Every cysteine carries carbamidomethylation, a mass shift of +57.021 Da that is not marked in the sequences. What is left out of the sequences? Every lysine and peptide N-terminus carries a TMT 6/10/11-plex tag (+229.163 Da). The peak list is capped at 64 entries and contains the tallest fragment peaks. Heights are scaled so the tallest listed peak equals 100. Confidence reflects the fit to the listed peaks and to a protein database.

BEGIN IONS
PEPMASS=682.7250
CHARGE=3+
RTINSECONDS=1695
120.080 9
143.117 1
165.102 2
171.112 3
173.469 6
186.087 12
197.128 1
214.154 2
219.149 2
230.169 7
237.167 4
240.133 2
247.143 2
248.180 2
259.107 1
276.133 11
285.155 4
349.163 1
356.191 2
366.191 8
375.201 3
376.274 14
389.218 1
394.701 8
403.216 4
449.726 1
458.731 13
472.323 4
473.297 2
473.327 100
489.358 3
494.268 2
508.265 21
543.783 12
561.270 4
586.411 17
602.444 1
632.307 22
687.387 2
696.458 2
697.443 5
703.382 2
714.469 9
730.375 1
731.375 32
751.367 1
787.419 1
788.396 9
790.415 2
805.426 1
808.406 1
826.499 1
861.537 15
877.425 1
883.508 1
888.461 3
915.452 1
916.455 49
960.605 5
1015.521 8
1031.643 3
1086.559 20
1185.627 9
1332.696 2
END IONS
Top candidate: ESDAVGQVAVFQLPK - confident, 99%
PTMs: only the fixed ones
Explained intensity: 78%
Backbone bonds with an ion: 12 of 14
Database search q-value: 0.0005
From protein: Putative carbohydrate binding protein (CTHT_0054770, G0SBU0)
Organism: Chaetomium thermophilum
Observed mass: 2045.153 Da
Explained peaks: imm F at 120.080 | int AV-CO at 143.117 | int AV at 171.112 | int GQ at 186.087 | int VF-CO at 219.149 | tag ion at 230.169 | y2(2+) at 237.167 | int VF at 247.143 | int FQ at 276.133 | int VGQ at 285.155 | int AVGQ at 356.191 | int VFQ at 375.201 | y1 at 376.274 | int FQL at 389.218 | y2 at 473.327 | b3 at 561.270 | y3 at 586.411 | b4 at 632.307 | y4-H2O at 696.458 | y4-NH3 at 697.443 | a5 at 703.382 | y4 at 714.469 | b5 at 731.375 | b6 at 788.396 | y5 at 861.537 | a7 at 888.461 | b7 at 916.455 | y6 at 960.605 | b8 at 1015.521 | y7 at 1031.643 | b9 at 1086.559 | b10 at 1185.627 | b11 at 1332.696

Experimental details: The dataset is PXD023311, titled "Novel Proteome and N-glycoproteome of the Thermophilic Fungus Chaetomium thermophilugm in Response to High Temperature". The sample was prepared from Thermochaetoides thermophila. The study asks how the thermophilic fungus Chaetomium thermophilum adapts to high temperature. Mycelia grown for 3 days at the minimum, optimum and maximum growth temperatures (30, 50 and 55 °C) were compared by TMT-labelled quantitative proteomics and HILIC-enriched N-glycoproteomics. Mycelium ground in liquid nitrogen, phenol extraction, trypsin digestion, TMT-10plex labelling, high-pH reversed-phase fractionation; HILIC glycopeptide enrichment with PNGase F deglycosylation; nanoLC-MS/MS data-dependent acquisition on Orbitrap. Proteins were proteolysed with trypsin. Spectra from Q Exactive Plus, fragmentation method HCD.